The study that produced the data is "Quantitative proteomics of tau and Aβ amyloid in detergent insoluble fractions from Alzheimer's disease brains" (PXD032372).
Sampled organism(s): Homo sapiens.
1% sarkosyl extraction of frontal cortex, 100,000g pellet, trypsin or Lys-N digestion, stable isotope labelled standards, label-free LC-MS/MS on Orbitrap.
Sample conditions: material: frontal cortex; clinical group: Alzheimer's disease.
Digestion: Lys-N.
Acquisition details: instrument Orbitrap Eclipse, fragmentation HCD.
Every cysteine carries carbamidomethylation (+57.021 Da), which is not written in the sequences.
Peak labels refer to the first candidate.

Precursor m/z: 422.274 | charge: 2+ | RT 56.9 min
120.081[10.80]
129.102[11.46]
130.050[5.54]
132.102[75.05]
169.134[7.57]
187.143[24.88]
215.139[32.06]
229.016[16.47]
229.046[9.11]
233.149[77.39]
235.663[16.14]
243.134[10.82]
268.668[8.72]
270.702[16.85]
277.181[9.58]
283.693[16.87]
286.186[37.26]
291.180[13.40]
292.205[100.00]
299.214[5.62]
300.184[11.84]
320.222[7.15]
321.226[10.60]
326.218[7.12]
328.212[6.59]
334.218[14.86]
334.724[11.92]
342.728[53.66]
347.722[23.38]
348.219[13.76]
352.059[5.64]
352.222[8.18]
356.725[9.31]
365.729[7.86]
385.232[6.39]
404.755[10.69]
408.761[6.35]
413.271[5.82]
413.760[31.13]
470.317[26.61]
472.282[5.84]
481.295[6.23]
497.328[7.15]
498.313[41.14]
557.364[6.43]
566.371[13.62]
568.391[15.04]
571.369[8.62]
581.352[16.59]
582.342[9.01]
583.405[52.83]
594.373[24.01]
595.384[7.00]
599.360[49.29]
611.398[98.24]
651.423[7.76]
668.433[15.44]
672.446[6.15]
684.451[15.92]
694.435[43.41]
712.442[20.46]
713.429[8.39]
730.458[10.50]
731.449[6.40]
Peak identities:
132.102: y1 +L
233.149: y2 +T
672.446: y6
328.212: b2 +(carb)-KR
385.232: b3 +G
498.313: b4 +I
611.398: b5 +L
712.442: b6 +T
356.725: b6²⁺
215.139: y2-H2O
481.295: b4-NH3
594.373: b5-NH3
694.435: b6-H2O
347.722: b6-H2O²⁺
348.219: b6-NH3²⁺
470.317: a4
583.405: a5
684.451: a6
413.271: parent-H2O²⁺
413.760: parent-NH3²⁺
Putative peptide: (carb)-KRGILTL
How sure: weak
Also possible: K(carb)RGILTL (very weak)